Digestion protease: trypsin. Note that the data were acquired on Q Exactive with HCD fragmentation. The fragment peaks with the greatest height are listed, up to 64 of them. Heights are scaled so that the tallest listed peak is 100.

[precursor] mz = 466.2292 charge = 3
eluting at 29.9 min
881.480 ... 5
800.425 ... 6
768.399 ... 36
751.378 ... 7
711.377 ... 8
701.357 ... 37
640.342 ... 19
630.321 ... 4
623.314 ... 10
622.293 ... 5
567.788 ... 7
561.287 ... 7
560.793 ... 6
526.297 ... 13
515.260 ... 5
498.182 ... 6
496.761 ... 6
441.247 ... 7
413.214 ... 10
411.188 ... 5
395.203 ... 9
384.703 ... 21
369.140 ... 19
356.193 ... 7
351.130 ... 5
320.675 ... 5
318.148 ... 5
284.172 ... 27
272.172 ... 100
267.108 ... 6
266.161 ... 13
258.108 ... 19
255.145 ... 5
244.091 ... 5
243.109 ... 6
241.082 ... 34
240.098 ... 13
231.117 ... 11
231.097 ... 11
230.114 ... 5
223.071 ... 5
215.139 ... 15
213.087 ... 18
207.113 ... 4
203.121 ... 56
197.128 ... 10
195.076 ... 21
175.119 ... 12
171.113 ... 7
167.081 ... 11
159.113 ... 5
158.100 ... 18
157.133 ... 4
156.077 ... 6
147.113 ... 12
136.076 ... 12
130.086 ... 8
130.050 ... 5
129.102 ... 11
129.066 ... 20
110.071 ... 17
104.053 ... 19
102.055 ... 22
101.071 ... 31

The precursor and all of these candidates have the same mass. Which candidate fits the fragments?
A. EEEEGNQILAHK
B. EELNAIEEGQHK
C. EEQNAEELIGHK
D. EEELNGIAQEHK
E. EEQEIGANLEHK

Answer: E, EEQEIGANLEHK. Series b and y, matched ions: 2 for A, 2 for B, 2 for C, 4 for D and 13 for E.

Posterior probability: 98%
Peak labels: y1 at 147.113, y2 at 284.172, y3 at 413.214, y3++ at 207.113, y4 at 526.297, y5 at 640.342, y5++ at 320.675, y6 at 711.377, y6++ at 356.193, y7 at 768.399, y7++ at 384.703, y8 at 881.480, y8++ at 441.247, y1-H2O at 129.102, y1-NH3 at 130.086, y2-H2O at 266.161, y3-H2O at 395.203, y5-NH3 at 623.314, y7-NH3 at 751.378, y9-H2O++ at 496.761, y10-H2O++ at 560.793, y10-NH3++ at 561.287, b2-H2O at 241.082, b3-H2O at 369.140, b4-H2O at 498.182, a1 at 102.055, a2 at 231.097, int GAN at 243.109, imm(Q) at 101.071, imm(H) at 110.071